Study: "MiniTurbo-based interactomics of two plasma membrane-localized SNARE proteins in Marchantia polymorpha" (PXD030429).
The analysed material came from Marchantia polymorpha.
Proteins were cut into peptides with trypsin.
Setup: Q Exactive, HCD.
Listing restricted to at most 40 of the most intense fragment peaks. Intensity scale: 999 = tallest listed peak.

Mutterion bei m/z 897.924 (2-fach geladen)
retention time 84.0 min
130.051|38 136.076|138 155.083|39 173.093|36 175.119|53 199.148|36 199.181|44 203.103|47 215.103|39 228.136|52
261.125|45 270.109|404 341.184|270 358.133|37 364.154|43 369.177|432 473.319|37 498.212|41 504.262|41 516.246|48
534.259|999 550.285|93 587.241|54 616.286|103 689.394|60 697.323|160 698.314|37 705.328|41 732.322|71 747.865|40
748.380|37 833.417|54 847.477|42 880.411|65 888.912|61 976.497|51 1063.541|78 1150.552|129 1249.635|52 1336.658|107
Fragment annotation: 175.119 [y1 +R], 473.319 [y4 +GKL], 689.394 [y6 +SE], 847.477 [y8 +SA], 976.497 [y9 +E], 1063.541 [y10 +S], 1150.552 [y11 +S], 1249.635 [y12 +V], 1336.658 [y13 +S], 747.865 [y15 2+ +GT], 358.133 [b4], 732.322 [b8], 888.912 [p-H2O 2+]
Peptide: DANGTSVSSESASEGKLR, probability 99%
Modifications: none
Elemental formula: C70H119N23O32
Explained intensity: 19%
Cleavages seen: 11 of 17
Residues whose order the peaks leave open: D1-N3, S11-A12, S13-E14, G15-L17